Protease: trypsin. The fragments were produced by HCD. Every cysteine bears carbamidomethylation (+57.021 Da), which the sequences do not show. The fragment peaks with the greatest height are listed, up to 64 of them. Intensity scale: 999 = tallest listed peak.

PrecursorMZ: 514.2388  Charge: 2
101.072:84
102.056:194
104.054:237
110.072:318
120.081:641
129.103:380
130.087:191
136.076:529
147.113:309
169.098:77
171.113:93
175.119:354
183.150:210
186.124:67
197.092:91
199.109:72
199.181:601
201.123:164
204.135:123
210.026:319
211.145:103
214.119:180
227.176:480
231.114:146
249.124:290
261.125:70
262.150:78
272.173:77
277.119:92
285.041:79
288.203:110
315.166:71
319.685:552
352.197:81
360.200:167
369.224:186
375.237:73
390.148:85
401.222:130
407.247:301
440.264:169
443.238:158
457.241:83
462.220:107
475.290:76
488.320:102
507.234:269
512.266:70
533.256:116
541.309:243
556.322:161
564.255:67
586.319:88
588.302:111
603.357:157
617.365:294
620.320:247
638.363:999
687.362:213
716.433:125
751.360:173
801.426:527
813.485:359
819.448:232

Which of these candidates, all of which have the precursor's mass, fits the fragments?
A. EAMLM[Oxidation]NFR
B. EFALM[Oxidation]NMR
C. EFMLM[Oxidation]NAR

The answer is EFMLM[Oxidation]NAR, option C. Matches (b and y ions) = 1 for A, 3 for B and 6 for C.

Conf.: 0.99
Labelled peaks:
175.119,y1
360.200,y3
507.234,y4
620.320,y5
751.360,y6
277.119,b2
443.238,y4-64
556.322,y5-64
687.362,y6-64
390.148,b3-18
102.056,a1
249.124,a2
104.054,imm. M
120.081,imm. F
Likely also present: IIYPTAPPR, charge 2, m/z 514.30; its peaks: b2 227.176, y2 272.173, y3 369.224, y4 440.264, y5 541.309, y6 638.363, y7 801.426